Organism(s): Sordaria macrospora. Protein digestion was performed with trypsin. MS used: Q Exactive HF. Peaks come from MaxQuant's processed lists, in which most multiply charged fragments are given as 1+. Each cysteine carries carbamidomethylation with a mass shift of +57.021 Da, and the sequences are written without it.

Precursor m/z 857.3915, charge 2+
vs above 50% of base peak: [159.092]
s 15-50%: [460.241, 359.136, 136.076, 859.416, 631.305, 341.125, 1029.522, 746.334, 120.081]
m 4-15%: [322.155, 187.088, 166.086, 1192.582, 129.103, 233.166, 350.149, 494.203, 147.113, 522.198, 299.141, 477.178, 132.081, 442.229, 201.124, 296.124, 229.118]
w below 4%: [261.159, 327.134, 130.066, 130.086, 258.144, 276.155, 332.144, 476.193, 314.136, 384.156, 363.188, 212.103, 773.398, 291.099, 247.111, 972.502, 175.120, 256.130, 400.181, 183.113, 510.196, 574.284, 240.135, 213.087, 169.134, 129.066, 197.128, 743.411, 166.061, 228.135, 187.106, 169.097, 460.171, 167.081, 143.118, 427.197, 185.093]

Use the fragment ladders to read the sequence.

Precursor m/z = 857.3915, charge = 2+, neutral mass = 1712.768 Da.

Beginning at water plus a proton (19.018), read the y ions from the C-terminus:
y1 147.113: +128.095 = K
y2 276.155: +129.042 = E
y3 363.188: +87.033 = S
y4 460.241: +97.053 = P
y5 574.284: +114.043 = N
y6 631.305: +57.021 = G
y7 746.334: +115.029 = D
y8 859.416: +113.082 = L/I
y9 972.502: +113.086 = L/I
y10 1029.522: +57.020 = G
y11 1192.582: +163.060 = Y
Subtract the last y ion from the whole peptide (MH+): 521.19 = an open gap

b ions: N-terminus first, starting mass one proton (1.007):
b? 359.136: +358.129 = an open gap
b? 522.198: +163.062 = Y

From these steps alone: [gap 358.129]YYGLLDGNPSEK. I and L are not distinguished.

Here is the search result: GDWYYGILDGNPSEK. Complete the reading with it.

The gap of 358.129 is GDW, calculated 358.128.
Total: 1712.768 Da calculated, 1712.768 Da from the precursor.

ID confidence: confident, 99%
Fragment ions: y1-18 129.103; y1-17 130.086; immonium Y 136.076; y1 147.113; immonium W 159.092; int PS-18 167.081; int PS 185.093; int LD-28 201.124; int NP 212.103; int LD 229.118; y2-18 258.144; y2 276.155; int PSE-18 296.124; int YY-28 299.141; int PSE 314.136; int WY-28 322.155; int YY 327.134; b3-18 341.125; int WY 350.149; b3 359.136; y3 363.188; int YYG 384.156; int LDGN 400.181; y4-18 442.229; y4 460.241; a4 494.203; b4 522.198; y5 574.284; y6 631.305; y7 746.334; y8 859.416; y9 972.502; y10 1029.522; y11 1192.582